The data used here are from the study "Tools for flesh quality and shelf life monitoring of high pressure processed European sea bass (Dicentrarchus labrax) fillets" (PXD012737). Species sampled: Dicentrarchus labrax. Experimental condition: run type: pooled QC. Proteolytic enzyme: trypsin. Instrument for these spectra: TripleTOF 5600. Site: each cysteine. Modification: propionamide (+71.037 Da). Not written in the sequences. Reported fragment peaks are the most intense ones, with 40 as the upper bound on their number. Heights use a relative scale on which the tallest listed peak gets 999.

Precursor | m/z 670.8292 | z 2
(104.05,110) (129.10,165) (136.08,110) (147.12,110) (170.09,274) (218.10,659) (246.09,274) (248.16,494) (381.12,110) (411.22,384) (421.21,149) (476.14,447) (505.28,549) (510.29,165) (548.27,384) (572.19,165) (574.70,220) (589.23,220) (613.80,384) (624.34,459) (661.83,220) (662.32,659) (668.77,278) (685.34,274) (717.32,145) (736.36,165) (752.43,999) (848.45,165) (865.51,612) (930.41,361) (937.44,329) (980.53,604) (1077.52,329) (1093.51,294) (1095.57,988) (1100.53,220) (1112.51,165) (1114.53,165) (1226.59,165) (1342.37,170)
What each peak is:
147.12: y1+ +K
248.16: y2+ +T
411.22: y3+ +Y
510.29: y4+ +V
624.34: y5+ +N
752.43: y6+ +K
865.51: y7+ +I
980.53: y8+ +D
1095.57: y9+ +D
1226.59: y10+ +M
613.80: y10++
246.09: b2+ +NM
476.14: b4+ +DD
589.23: b5+ +I
717.32: b6+ +K
1093.51: b9+ +NVY
218.10: a2+
661.83: precursor-H2O++
662.32: precursor-NH3++
505.28: internal KNVY
104.05: imm. M
Possible identities:
- NMDDIKNVYTK [firm, 99%]
PTMs: none
Monoisotopic mass: 1339.6442 Da
Error: -0.3 ppm
Matched intensity: 68%
Backbone bonds with an ion: 10 of 10
Precursor neutral mass: 1339.644 Da
Residues the ladder does not order: none